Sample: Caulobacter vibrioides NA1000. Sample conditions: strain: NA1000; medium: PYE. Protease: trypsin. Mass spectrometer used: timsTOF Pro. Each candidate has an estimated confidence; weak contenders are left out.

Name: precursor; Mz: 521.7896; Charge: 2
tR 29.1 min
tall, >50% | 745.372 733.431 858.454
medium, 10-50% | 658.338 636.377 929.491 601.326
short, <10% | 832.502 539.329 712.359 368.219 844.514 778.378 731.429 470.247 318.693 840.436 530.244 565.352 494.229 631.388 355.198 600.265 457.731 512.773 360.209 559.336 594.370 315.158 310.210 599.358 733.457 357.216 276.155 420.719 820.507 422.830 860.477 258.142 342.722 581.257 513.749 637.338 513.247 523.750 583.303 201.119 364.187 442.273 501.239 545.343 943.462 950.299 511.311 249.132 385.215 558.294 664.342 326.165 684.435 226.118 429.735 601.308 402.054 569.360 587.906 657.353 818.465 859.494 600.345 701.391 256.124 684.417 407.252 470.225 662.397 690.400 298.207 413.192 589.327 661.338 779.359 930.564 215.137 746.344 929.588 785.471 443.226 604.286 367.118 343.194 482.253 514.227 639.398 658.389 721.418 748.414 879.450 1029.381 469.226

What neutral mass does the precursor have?
Computed: 1041.565 Da. Method: (m/z − 1.00728) × 2.

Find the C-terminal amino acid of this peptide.
Lysine, symbol K.

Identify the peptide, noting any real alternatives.
LALSGPDLEK
P(correct): 0.99

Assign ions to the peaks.
258.142 = y2-H2O; 276.155 = y2; 298.207 = b3; 355.198 = int(LSGP); 364.187 = y7-H2O++; 420.719 = y8-H2O++; 429.735 = y8++; 442.273 = b5; 539.329 = b6; 583.303 = y5-H2O; 601.326 = y5; 658.338 = y6; 745.372 = y7; 840.436 = y8-H2O; 858.454 = y8; 929.491 = y9

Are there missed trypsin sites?
No.

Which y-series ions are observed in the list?
y2, y5, y6, y7, y8 and y9.

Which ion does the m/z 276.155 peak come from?
m/z 276.155 corresponds to y2, i.e. the last 2 residues (EK), charge 1+.